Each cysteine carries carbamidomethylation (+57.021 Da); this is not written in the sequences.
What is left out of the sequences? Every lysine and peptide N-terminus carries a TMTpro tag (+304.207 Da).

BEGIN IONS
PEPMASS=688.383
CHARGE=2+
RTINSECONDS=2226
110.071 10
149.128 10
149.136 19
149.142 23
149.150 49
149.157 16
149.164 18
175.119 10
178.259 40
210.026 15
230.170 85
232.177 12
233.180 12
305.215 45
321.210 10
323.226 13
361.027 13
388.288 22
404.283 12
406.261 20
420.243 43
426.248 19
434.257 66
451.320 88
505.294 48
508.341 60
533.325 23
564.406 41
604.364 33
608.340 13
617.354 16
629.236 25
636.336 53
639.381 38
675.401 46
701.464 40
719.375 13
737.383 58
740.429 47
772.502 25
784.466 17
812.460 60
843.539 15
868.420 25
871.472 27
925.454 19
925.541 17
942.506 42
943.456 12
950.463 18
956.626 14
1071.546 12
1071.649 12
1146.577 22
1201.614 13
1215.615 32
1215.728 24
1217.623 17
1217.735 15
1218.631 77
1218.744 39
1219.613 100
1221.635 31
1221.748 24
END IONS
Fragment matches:
ion	m/z
y1	451.320
b1	434.257
y2	508.341
b4	737.383
b3	636.336
b2	505.294
y4	740.429
cleaved tag	305.215
y6	942.506
y3	639.381
y5	871.472
b5	868.420
a1	406.261
b4-H2O	719.375
a3	608.340
Possible peptides:
#1 EAMTMGK (0.99)
Chemical formula: C46[13C]14H104N10[15N]4O17S2
Theoretical neutral mass: 1374.7496 Da
Explained intensity: 33%
Cleavages seen: 6 of 6
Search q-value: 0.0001

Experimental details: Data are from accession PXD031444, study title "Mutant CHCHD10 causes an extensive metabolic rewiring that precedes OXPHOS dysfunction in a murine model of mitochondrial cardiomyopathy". The sample was taken from Mus musculus. Conditions of this sample: material: heart. The proteins underwent trypsin digestion. Instrument = Orbitrap Fusion Lumos; fragmentation = HCD.